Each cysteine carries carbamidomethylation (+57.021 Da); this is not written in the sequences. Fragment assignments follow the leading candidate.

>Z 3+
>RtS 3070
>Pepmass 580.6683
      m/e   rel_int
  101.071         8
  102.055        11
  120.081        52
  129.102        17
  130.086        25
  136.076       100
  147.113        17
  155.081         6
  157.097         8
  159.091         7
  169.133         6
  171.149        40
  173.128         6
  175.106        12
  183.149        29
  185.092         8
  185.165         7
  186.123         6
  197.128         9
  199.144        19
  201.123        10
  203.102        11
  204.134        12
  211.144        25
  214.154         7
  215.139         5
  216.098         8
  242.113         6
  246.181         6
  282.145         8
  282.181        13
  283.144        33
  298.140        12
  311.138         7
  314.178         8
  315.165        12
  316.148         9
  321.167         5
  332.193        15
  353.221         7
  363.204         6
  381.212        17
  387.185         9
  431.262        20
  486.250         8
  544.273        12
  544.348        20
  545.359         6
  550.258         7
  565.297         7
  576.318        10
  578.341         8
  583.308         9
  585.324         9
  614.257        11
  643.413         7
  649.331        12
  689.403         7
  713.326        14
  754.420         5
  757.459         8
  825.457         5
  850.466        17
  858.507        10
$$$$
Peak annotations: 171.149 = a2, 130.086 = y1-NH3, 431.262 = y4, 544.348 = y5, 199.144 = b2, 147.113 = y1, 129.102 = y1-H2O, 332.193 = y3, 282.181 = int(LAP), 204.134 = y2, 298.140 = int(DSL-H2O), 315.165 = y3-NH3, 858.507 = y8, 316.148 = int(DSL), 585.324 = b6, 387.185 = int(DSLA), 757.459 = y7, 101.071 = immonium Q, 578.341 = y11²⁺, 643.413 = y6, 186.123 = y2-H2O
Best match: VVDSLAPSITNVLVQGK
Probability correct: 99%
Competing matches: none
Modifications: none
Chemical formula: C77H134N20O25
Precursor error: +0.1 ppm
Bonds covered: 10 of 16
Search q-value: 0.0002
Source protein: Isoform 3 of Phosphorylase b kinase regulatory subunit beta (PHKB, Q93100-3)
Protein positions: 792-808
Measured neutral mass: 1738.983 Da
Order not shown by the fragments: D3-A6, P7-I9

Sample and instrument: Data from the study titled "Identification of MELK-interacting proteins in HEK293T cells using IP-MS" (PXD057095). Biological source: Homo sapiens. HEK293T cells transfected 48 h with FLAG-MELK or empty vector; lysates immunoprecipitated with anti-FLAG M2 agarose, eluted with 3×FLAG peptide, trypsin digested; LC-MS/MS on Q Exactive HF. Digestion of the proteins employed trypsin. The peptide ions were fragmented by HCD; the mass spectrometer was Q Exactive HF.